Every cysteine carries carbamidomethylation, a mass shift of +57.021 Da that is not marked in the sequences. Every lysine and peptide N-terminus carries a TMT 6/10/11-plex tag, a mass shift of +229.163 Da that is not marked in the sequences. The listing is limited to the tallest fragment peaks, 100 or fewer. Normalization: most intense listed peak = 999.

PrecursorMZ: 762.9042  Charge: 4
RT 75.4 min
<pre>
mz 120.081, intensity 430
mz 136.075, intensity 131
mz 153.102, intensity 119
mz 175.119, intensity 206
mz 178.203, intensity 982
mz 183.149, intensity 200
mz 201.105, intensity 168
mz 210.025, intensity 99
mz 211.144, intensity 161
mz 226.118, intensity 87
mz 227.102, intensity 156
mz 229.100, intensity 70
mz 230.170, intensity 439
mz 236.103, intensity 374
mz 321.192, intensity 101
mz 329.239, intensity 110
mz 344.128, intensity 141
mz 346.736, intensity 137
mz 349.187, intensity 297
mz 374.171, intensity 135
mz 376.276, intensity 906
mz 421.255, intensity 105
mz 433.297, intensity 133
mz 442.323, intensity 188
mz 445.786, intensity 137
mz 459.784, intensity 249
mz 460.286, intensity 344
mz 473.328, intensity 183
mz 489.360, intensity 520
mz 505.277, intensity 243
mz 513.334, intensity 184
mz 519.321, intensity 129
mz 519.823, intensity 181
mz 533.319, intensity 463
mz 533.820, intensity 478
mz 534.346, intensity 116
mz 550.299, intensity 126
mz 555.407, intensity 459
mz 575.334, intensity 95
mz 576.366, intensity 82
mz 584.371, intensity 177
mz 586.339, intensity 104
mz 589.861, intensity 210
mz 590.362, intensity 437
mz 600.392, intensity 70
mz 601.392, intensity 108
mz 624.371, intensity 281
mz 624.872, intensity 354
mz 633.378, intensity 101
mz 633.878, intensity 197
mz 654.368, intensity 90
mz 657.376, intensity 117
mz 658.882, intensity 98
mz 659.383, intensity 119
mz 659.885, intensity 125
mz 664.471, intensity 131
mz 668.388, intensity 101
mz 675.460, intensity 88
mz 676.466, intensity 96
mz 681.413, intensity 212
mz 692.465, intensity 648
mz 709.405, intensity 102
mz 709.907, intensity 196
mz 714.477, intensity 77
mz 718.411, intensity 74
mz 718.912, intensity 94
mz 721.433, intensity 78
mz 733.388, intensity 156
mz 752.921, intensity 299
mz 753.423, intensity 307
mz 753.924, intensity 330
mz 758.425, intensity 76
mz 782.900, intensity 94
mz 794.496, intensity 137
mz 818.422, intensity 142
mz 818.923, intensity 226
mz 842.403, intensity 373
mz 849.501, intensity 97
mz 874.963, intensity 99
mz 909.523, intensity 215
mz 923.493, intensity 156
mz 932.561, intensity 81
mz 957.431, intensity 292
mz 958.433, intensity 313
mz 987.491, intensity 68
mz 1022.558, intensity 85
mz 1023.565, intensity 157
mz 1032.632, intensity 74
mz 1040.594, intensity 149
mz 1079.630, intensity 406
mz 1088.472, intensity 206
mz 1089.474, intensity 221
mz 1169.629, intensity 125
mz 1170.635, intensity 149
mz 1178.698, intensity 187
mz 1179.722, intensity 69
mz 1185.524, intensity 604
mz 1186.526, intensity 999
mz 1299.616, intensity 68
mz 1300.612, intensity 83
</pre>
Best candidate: VILHPEFLSSTSPLLPMDYEEFVR, confident
Formula: C139[13C]4H219N30[15N]O40S
Calculated mass: 3047.5881 Da
Precursor error: -0.1 ppm
Intensity explained: 36%
Bonds covered: 15 of 23
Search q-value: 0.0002
Protein match: Glycogen [starch] synthase, liver (Gys2, Q8VCB3)
Protein positions: 475-498
Species: Mus musculus
Matched peaks: 175.119 y1, 421.255 y3, 550.299 y4, 842.403 y6, 957.431 y7, 1088.472 y8, 1185.524 y9, 329.239 b1, 442.323 b2, 555.407 b3, 692.465 b4, 346.736 b4²⁺, 459.784 b6²⁺, 533.319 b7²⁺, 589.861 b8²⁺, 633.378 b9²⁺, 624.371 b9-H2O²⁺, 718.411 b11-H2O²⁺, 664.471 a4, 344.128 internal-PMD, 374.171 internal-PEF, 120.081 immonium F, 136.075 immonium Y, 230.170 intact tag, 533.820 b7²⁺+i, 624.872 b9-H2O²⁺+i, 718.912 b11-H2O²⁺+i, 958.433 y7+i, 1089.474 y8+i

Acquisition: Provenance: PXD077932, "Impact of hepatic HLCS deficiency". The origin of the sample is Mus musculus. Experimental condition: run type: fraction series; material: liver; genotype: Hlcs floxed; time: 24 h fasted; tmt mix: eGFP-injected control and iCre-injected Hlcs liver knockout; fraction: 11. Proteins were cut into peptides with trypsin. Fragmentation: HCD; instrument: Orbitrap Fusion Lumos.